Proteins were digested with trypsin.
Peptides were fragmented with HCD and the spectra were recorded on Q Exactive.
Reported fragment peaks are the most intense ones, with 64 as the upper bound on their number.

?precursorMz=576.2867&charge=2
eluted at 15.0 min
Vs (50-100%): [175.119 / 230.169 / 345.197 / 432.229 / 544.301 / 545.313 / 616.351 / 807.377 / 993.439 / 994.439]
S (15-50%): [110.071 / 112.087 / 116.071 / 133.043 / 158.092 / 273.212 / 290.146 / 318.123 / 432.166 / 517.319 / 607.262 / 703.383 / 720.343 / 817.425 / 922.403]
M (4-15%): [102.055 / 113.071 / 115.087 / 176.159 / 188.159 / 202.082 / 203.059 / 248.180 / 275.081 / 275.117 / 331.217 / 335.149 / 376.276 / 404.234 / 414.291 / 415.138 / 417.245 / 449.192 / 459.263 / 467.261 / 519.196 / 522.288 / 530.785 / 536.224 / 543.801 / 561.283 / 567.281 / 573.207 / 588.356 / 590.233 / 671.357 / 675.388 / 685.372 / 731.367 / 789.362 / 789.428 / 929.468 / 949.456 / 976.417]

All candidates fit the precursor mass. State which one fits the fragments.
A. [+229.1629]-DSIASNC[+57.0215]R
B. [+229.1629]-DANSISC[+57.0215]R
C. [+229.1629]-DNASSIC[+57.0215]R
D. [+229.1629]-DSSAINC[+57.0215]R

Chosen: A ([+229.1629]-DSIASNC[+57.0215]R). The matched b and y ions number 13 for A, 5 for B, 5 for C and 9 for D.

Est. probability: 99%
Labelled peaks: {"imm. R-NH3": 112.087, "imm. C(cam)": 133.043, "y1-NH3": 158.092, "y1": 175.119, "int SN": 202.082, "intact tag": 230.169, "int NC[+57.0215]": 275.081, "y2-NH3": 318.123, "y2": 335.149, "b1": 345.197, "a2": 404.234, "y3-NH3": 432.166, "b2": 432.229, "y3": 449.192, "a3": 517.319, "y4-NH3": 519.196, "y4": 536.224, "b3": 545.313, "prec-H2O++": 567.281, "a4": 588.356, "y5-NH3": 590.233, "y5": 607.262, "b4": 616.351, "a5": 675.388, "b5-H2O": 685.372, "b5": 703.383, "y6": 720.343, "y7-H2O": 789.362, "a6": 789.428, "y7": 807.377, "b6": 817.425}